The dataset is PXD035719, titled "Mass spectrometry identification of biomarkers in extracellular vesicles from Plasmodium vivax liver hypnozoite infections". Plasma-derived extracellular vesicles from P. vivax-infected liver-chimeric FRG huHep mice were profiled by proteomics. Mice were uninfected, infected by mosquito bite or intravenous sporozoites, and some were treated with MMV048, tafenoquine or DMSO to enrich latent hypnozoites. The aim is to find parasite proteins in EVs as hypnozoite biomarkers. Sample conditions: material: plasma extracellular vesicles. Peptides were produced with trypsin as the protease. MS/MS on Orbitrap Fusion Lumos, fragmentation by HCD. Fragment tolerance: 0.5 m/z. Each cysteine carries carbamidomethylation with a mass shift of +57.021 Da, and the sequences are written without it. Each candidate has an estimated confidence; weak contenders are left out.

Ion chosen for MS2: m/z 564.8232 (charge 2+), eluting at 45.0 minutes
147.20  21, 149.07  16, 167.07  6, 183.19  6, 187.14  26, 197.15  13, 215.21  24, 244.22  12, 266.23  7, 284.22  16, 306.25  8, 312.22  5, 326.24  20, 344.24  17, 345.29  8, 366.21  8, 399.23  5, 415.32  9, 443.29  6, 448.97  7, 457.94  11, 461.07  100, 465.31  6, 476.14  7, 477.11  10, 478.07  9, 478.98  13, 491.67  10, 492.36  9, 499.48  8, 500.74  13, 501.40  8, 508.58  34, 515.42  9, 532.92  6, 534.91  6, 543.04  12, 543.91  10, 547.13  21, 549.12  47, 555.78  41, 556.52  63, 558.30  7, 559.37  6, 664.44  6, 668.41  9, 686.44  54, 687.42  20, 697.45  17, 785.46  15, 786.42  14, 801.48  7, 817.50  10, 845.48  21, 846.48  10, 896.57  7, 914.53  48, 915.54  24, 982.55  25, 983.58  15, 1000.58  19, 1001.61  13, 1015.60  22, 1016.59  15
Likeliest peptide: no peptide assigned
Measured neutral mass: 1127.632 Da